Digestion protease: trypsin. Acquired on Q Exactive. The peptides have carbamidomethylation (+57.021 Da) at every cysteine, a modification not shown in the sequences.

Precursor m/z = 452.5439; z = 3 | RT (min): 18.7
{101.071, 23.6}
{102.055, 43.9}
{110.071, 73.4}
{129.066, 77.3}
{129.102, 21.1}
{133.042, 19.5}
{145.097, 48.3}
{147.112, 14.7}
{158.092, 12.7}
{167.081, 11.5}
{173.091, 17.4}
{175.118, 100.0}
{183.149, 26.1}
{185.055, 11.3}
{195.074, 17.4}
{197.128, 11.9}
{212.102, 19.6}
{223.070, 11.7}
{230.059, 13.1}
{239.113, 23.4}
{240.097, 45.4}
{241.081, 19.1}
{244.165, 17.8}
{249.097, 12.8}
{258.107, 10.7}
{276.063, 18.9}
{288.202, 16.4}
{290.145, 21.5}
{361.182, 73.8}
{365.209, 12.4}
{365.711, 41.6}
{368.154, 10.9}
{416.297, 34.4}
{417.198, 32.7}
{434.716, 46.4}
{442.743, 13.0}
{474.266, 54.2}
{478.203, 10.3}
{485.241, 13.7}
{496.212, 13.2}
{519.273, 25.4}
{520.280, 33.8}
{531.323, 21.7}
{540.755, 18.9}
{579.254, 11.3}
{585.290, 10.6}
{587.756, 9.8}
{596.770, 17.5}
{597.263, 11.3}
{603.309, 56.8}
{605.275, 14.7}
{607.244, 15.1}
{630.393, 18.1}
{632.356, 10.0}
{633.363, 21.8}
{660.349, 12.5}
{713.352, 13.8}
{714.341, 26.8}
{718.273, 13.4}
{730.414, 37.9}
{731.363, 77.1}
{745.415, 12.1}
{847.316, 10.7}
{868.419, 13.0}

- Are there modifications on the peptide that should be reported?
  Negative.

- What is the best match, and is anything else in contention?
  EQETHQELADR
Confidence in the match: 0.99

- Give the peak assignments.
  175.118 [y1 +R], 290.145 [y2 +D], 361.182 [y3 +A], 474.266 [y4 +L], 603.309 [y5 +E], 731.363 [y6 +Q], 868.419 [y7 +H], 434.716 [y7(2+)], 485.241 [y8(2+) +T], 258.107 [b2 +EQ], 158.092 [y1-NH3], 713.352 [y6-H2O], 714.341 [y6-NH3], 540.755 [y9-H2O(2+)], 605.275 [y10-NH3(2+)], 240.097 [b2-H2O], 241.081 [b2-NH3], 607.244 [b5-H2O], 368.154 [b6-H2O(2+)], 102.055 [a1], 239.113 [internal TH], 496.212 [internal QETH], 101.071 [Q immonium], 110.071 [H immonium]

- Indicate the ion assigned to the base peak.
  The ion at m/z 175.118 is y1, corresponding to the last residue (R), charge 1+.

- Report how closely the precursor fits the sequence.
  Theoretical m/z = 452.5444, thus error = -1.1 ppm.

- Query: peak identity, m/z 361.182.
  m/z: 361.182 | Ion: y3 | Description: the last 3 residues (ADR), charge 1+

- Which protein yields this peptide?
  Small ribosomal subunit protein uS5m (MEDL_46201, A0A8S3TQ55), residues 308 to 318; the same sequence is also encoded elsewhere (other genes: 1).